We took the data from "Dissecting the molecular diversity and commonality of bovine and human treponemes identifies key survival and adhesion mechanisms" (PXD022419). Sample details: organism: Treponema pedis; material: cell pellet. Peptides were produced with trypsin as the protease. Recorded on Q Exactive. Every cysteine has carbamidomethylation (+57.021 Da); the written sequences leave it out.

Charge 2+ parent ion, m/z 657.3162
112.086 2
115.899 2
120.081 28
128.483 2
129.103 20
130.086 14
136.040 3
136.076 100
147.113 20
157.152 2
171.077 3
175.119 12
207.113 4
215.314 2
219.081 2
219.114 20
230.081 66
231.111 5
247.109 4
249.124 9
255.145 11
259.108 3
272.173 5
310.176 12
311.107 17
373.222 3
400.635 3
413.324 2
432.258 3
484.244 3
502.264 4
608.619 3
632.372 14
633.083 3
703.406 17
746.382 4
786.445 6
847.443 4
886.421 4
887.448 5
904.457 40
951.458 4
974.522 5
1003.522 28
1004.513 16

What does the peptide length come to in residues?
11 residues long.

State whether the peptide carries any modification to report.
Yes; oxidation on M2.

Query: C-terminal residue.
Arginine (R).

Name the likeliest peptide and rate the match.
1. YM[+15.9949]VGTMIETPR (confidence 0.99)

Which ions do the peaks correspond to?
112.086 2 imm. R-NH3
115.899 2 unassigned
120.081 28 unassigned
128.483 2 unassigned
129.103 20 unassigned
130.086 14 unassigned
136.040 3 unassigned
136.076 100 imm. Y
147.113 20 unassigned
157.152 2 unassigned
171.077 3 unassigned
175.119 12 y(1)
207.113 4 unassigned
215.314 2 unassigned
219.081 2 unassigned
219.114 20 unassigned
230.081 66 unassigned
231.111 5 unassigned
247.109 4 b(2)-CH4SO
249.124 9 unassigned
255.145 11 y(2)-NH3
259.108 3 unassigned
272.173 5 y(2)
310.176 12 unassigned
311.107 17 b(2)
373.222 3 y(3)
400.635 3 unassigned
413.324 2 unassigned
432.258 3 unassigned
484.244 3 unassigned
502.264 4 y(4)
608.619 3 unassigned
632.372 14 unassigned
633.083 3 unassigned
703.406 17 unassigned
746.382 4 y(6)
786.445 6 unassigned
847.443 4 y(7)
886.421 4 unassigned
887.448 5 unassigned
904.457 40 y(8)
951.458 4 unassigned
974.522 5 unassigned
1003.522 28 y(9)
1004.513 16 unassigned

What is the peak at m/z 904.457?
The signal at m/z 904.457 is annotated y(8): the last 8 residues (GTMIETPR), charge 1+.

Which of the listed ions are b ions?
b2.

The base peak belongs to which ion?
The ion observed at m/z 136.076 is imm. Y. It represents the immonium ion of tyrosine.

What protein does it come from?
Pyruvate, phosphate dikinase (ppdK, S6A7V9, Treponema pedis), residues 757 to 767.